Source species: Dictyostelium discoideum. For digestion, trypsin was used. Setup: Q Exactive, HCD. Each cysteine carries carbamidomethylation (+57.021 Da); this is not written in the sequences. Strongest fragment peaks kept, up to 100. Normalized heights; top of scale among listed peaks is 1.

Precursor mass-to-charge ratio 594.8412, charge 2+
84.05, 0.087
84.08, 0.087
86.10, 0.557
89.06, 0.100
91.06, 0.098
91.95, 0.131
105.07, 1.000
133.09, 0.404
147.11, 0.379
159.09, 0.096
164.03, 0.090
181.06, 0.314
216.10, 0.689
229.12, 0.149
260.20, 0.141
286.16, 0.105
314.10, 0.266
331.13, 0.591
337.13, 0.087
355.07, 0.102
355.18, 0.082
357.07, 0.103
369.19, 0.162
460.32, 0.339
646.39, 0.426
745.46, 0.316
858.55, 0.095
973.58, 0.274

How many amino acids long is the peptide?
The peptide is 10 residues long.

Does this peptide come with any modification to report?
No modifications to list.

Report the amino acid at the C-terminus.
Lysine, written K.

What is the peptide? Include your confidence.
SQDLVWSIIK
Confidence: very high

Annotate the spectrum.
{"y1 +K": 147.11, "y2 +I": 260.20, "y4 +SI": 460.32, "y5 +W": 646.39, "y6 +V": 745.46, "y7 +L": 858.55, "y8 +D": 973.58, "b2 +SQ": 216.10, "b3 +D": 331.13, "b3-NH3": 314.10, "int. DL": 229.12, "int. VW": 286.16, "Imm-Q-NH3": 84.05, "Imm-K-NH3": 84.08, "Imm-L/I": 86.10, "Imm-W": 159.09}

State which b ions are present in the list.
b2 and b3.

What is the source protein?
Large ribosomal subunit protein eL28 (rpl28, Q9GS21), residues 2 to 11.